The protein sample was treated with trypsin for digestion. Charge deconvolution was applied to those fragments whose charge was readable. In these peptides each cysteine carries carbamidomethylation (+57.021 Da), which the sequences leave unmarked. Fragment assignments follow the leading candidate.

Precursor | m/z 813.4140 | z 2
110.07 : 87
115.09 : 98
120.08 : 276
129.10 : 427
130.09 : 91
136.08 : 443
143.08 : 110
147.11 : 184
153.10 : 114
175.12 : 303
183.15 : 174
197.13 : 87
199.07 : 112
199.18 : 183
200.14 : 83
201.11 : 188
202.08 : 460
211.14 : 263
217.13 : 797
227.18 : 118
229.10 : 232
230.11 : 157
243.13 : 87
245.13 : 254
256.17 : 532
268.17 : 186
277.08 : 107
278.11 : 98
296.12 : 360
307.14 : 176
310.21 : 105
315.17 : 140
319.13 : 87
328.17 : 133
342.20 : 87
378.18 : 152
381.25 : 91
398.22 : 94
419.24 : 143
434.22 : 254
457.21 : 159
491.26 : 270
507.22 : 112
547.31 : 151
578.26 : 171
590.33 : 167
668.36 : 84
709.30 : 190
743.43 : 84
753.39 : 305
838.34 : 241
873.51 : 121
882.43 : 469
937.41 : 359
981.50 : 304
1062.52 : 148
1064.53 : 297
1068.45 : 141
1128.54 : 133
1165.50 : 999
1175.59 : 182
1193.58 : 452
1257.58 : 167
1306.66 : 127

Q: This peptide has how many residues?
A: A total of 14 residues.

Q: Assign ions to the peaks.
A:
m/z 175.12: y1 +R
m/z 491.26: y4 +TSQ
m/z 590.33: y5 +V
m/z 753.39: y6 +Y
m/z 882.43: y7 +E
m/z 981.50: y8 +V
m/z 1128.54: y9 +M[Oxidation]
m/z 1257.58: y10 +E
m/z 143.08: b2 +AA
m/z 256.17: b3 +L
m/z 1064.53: y9-64
m/z 1193.58: y10-64
m/z 1306.66: y11-64
m/z 115.09: a2
m/z 136.08: imm(Y)

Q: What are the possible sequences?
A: AALLEM[Oxidation]VEYVTSQR
Estimated confidence: almost certain, 99%

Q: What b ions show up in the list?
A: b2 and b3.